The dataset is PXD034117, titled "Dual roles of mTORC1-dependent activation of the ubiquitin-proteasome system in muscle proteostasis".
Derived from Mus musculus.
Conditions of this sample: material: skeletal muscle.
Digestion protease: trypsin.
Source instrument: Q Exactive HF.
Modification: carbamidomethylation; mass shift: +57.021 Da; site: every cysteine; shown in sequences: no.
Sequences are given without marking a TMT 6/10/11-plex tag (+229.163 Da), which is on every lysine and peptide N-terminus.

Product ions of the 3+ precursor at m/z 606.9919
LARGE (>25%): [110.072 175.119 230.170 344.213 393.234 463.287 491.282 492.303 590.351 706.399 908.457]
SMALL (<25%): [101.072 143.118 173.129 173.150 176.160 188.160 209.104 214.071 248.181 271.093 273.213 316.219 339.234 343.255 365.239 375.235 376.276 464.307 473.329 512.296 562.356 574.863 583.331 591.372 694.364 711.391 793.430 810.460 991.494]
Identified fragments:
  101.072 Imm-Q
  110.072 Imm-H
  175.119 y1+
  209.104 AH internal
  230.170 whole tag
  365.239 a1+
  375.235 y3+
  393.234 b1+
  464.307 a2+
  492.303 b2+
  512.296 y4+
  583.331 y5+
  591.372 b3+
  694.364 y6-NH3+
  706.399 b4+
  711.391 y6+
  793.430 b5+
  810.460 y7+
  908.457 b6+
  991.494 b7-H2O+
Call: YVVDSDTVQAHTVR
Confidence: confident, 99%
Precursor error: +3.5 ppm; Bonds covered: 12 of 13; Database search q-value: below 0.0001; From protein: Synaptopodin-2 (Synpo2, Q91YE8); Protein's organism: Mus musculus; Measured neutral mass: 1817.954 Da; Stretches of unproven order: T12-V13